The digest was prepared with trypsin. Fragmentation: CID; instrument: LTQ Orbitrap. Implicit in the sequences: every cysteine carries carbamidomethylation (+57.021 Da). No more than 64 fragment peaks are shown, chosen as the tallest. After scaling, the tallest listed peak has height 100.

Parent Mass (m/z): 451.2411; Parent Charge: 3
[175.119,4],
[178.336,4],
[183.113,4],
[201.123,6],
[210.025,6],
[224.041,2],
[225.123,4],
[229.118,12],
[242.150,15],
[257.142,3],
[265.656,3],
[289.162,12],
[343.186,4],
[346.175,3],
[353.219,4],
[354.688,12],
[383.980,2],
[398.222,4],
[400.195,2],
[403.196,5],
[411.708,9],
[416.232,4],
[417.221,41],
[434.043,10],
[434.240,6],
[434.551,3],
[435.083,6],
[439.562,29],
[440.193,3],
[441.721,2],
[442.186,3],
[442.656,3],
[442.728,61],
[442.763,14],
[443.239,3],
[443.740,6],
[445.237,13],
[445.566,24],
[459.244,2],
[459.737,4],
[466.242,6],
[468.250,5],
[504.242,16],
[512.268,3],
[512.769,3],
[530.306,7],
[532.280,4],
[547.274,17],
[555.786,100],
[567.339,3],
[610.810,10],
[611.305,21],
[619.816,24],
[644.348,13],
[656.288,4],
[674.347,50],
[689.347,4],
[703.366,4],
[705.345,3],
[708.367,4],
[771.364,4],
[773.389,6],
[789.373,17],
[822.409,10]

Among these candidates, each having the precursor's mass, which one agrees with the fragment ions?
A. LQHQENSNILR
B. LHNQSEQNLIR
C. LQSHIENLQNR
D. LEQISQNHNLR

C fits best. Series b and y, matched ions: 4 for A, 2 for B, 19 for C and 2 for D.

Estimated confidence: firm
Interpreted peaks: 175.119 y1, 289.162 y2, 417.221 y3, 530.306 y4, 265.656 y4^2, 644.348 y5, 773.389 y6, 443.740 y7^2, 512.268 y8^2, 555.786 y9^2, 619.816 y10^2, 242.150 b2, 466.242 b4, 708.367 b6, 354.688 b6^2, 822.409 b7, 411.708 b7^2, 468.250 b8^2, 532.280 b9^2, 400.195 y3-17, 257.142 y4-17^2, 547.274 y9-17^2, 610.810 y10-18^2, 611.305 y10-17^2, 225.123 b2-17, 346.175 b6-17^2, 403.196 b7-17^2, 459.244 b8-18^2, 459.737 b8-17^2, 445.237 precursor-18^3, 445.566 precursor-17^3, 512.769 y8^2 M+1